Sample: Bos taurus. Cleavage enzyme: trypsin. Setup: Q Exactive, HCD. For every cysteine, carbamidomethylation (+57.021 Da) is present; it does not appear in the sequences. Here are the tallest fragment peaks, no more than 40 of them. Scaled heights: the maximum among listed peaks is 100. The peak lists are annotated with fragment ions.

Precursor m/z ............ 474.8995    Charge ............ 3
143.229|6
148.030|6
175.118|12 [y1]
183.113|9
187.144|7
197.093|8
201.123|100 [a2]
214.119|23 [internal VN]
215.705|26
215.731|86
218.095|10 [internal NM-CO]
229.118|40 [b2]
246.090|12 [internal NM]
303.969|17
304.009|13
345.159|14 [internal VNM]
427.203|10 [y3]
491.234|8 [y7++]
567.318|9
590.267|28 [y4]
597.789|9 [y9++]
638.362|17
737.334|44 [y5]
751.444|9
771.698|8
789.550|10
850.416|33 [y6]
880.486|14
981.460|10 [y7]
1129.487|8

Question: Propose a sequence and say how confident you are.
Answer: DLVNMLFYHDR
Certainty: 99%

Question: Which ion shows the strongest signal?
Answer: What appears at m/z 201.123 is a2, namely the first 2 residues (DL), charge 1+, minus CO.

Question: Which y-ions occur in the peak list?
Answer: y1, y3, y4, y5, y6, y7 and y9.

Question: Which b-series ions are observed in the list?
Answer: b2.

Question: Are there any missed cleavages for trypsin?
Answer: Zero missed sites.